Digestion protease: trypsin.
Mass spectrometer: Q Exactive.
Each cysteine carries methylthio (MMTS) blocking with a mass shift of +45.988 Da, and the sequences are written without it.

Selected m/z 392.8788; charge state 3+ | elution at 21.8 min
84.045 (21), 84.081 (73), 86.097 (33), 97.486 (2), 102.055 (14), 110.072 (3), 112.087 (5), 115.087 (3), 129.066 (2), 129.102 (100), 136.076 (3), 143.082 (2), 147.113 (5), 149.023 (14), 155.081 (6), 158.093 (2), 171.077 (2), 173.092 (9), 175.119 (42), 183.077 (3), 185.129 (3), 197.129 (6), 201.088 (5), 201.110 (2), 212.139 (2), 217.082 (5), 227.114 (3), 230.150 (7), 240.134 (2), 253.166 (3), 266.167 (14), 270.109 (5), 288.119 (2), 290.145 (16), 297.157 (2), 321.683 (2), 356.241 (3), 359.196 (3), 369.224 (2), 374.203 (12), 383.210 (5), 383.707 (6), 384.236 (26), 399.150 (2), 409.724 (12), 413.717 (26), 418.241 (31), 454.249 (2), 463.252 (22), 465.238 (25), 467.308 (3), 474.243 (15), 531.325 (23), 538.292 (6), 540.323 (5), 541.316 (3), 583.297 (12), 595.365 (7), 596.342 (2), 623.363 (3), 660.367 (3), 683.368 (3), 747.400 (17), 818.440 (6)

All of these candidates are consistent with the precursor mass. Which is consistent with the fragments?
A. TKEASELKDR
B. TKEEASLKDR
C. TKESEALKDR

A
b and y ion matches: 14 for A, 11 for B and 11 for C.

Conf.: 99%
Fragment ions: 84.045 E-H2O immonium, 84.081 K-NH3 immonium, 86.097 L/I immonium, 102.055 E immonium, 112.087 R-NH3 immonium, 158.093 y1-NH3+, 175.119 y1+, 201.110 y3-NH3++, 212.139 b2-H2O+, 230.150 b2+, 266.167 y4++, 270.109 internal EAS-H2O, 288.119 internal EAS, 290.145 y2+, 321.683 y5-H2O++, 359.196 b3+, 374.203 y6++, 409.724 y7++, 418.241 y3+, 465.238 y8-H2O++, 474.243 y8++, 531.325 y4+, 538.292 y9++, 660.367 y5+, 747.400 y6+, 818.440 y7+